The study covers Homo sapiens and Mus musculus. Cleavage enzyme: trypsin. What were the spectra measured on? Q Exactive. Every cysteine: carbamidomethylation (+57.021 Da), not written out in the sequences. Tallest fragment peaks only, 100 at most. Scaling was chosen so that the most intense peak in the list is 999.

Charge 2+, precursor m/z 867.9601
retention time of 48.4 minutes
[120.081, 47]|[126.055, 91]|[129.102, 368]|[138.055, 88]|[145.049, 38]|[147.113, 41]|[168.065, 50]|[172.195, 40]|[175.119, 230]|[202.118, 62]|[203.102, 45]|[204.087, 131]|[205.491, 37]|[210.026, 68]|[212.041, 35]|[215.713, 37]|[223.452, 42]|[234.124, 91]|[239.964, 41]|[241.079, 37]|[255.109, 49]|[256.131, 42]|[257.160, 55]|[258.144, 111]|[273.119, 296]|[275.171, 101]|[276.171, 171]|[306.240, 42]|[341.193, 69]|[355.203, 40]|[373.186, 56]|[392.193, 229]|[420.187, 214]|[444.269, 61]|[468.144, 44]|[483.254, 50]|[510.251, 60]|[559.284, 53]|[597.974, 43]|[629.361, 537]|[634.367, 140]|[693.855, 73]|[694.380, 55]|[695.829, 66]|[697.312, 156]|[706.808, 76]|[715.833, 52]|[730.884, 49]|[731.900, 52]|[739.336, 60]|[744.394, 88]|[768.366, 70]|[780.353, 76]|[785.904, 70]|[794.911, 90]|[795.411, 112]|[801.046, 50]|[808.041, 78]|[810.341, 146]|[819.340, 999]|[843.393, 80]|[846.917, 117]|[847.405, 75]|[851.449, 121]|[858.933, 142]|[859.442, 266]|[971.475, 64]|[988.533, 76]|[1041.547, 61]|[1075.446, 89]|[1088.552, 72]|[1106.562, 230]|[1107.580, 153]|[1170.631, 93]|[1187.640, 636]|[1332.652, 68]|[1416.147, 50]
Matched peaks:
  147.113 y(1)
  275.171 y(2)
  629.361 y(5)
  744.394 y(6)
  1187.640 y(10)
  731.900 y(12)^2+
  273.119 b(3)
  420.187 b(4)
  1106.562 b(10)
  1332.652 b(12)
  730.884 b(13)^2+
  794.911 b(14)^2+
  129.102 y(1)-H2O
  257.160 y(2)-H2O
  258.144 y(2)-NH3
  255.109 b(3)-H2O
  1088.552 b(10)-H2O
  785.904 b(14)-H2O^2+
  392.193 a(4)
  859.442 precursor-NH3^2+
  483.254 internal-PEKQ
  559.284 internal-PFAKD
  120.081 imm. F
  795.411 b(14)^2+ isotope
ID: ASNFKPFAKDPEKQK
Confidence in the match: confident
Theoretical neutral mass: 1733.9101 Da; Share of listed intensity explained: 44%; Cleavages seen: 8 of 14; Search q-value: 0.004; Taxon: Homo sapiens; Observed mass: 1733.906 Da; Order taken from the database: A1-N3, P6-K9, P11-E12